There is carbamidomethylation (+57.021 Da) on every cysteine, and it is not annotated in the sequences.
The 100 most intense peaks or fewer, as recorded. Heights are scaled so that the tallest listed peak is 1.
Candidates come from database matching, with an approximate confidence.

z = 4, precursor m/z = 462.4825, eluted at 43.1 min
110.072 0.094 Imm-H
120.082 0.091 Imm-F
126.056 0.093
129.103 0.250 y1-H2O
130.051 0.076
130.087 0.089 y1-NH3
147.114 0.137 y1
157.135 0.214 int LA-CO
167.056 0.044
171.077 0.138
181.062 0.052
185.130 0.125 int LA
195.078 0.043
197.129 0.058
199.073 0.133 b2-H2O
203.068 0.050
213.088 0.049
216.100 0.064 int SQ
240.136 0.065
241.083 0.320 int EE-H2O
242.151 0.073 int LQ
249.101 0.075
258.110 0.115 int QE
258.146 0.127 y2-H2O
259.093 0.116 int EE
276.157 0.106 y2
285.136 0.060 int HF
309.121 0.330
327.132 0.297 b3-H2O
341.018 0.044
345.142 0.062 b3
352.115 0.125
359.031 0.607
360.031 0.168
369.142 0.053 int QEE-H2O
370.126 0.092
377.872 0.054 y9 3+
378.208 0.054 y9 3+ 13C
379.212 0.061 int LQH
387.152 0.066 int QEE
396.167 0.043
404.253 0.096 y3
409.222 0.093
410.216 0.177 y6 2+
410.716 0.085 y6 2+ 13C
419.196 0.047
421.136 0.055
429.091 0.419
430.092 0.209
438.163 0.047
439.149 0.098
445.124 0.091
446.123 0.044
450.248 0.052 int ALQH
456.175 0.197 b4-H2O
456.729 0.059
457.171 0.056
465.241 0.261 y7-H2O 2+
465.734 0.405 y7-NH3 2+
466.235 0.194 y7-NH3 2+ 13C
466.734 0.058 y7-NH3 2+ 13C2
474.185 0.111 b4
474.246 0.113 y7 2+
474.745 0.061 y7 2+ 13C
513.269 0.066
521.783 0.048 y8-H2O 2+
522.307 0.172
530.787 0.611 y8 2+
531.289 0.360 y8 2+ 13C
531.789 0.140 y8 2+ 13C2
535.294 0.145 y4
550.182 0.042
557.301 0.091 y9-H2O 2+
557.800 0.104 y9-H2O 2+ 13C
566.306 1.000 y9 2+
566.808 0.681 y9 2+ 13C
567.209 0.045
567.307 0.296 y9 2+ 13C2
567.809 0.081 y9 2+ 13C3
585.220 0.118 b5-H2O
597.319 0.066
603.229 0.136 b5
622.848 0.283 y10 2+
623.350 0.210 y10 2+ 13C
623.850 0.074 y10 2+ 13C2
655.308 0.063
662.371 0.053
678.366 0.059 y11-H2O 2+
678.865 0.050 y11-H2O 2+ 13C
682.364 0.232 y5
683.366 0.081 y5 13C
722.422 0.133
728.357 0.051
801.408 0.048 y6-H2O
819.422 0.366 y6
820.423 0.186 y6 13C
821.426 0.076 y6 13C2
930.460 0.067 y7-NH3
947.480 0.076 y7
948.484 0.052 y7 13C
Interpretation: ESQEELALQHFMKEK (near certain, 99%)
PTMs: none
Formula: C80H127N21O27S
Calculated monoisotopic mass: 1845.8931 Da
Mass error: +4.2 ppm
Bonds covered: 12 of 14
Protein: TNF receptor-associated factor 1 (TRAF1, Q13077)
Taxon: Homo sapiens
Neutral mass: 1845.901 Da

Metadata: organism=Homo sapiens. Fragmentation by HCD.